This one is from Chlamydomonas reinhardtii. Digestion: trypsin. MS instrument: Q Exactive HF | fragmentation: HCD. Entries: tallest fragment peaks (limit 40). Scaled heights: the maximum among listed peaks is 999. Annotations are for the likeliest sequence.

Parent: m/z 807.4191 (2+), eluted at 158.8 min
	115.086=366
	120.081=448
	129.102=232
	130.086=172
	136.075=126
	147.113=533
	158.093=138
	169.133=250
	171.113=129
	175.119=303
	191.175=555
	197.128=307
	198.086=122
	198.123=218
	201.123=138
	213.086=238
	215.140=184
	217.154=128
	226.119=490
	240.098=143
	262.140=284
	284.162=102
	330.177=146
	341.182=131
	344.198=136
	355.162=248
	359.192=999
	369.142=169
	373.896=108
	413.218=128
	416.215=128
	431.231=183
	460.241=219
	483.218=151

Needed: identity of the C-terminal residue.
The residue is lysine (K).

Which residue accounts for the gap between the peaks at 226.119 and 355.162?
The match is glutamate (E): gap 129.043, residue mass 129.043.

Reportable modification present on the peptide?
No modification to report.

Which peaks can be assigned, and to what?
120.081 immonium F, 129.102 y1-H2O, 130.086 y1-NH3, 147.113 y1, 169.133 internal PV-CO, 197.128 internal PV, 198.123 a2, 201.123 internal SI, 213.086 internal PD, 215.140 internal IT, 226.119 b2, 262.140 y2, 341.182 y3-H2O, 344.198 internal PVF, 355.162 b3, 359.192 y3, 431.231 internal PVFS, 460.241 y4, 483.218 b4

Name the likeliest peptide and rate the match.
PQEQQPVFSITPDK [very strong]

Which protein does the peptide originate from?
Uncharacterized protein (CHLRE_01g025400v5, A0A2K3E6E5), residues 960 to 973.